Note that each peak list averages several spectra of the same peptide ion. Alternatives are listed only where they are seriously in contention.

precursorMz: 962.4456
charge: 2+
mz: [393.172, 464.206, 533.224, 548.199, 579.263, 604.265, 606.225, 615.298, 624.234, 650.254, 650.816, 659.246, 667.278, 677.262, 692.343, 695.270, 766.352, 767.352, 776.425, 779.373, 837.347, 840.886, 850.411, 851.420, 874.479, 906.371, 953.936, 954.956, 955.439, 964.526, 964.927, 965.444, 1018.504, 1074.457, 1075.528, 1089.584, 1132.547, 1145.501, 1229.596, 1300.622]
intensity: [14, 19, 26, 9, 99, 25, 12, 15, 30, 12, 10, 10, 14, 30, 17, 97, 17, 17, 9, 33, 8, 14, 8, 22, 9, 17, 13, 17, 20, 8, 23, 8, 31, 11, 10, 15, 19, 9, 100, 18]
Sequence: SSAFAC(cam)APGGPAASLPFC(cam)R
Probability: 99%
PTMs: carbamidomethylation on C6 and carbamidomethylation on C18; Chemical formula: C83H126N24O25S2
What each peak is: b(4) at 393.172; b(5) at 464.206; y(4) at 579.263; b(6)-H2O at 606.225; y(12)++ at 615.298; b(6) at 624.234; y(13)++ at 650.816; a(7) at 667.278; b(7)-H2O at 677.262; y(5) at 692.343; b(7) at 695.270; y(15)++ at 766.352; y(6) at 779.373; y(7) at 850.411; b(10) at 906.371; p-NH3++ at 953.936; y(9) at 1018.504; b(12) at 1074.457; y(10) at 1075.528; y(11) at 1132.547; b(13) at 1145.501; y(12) at 1229.596; y(13) at 1300.622

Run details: Organism(s): Zea mays. Fragmentation mode: CID.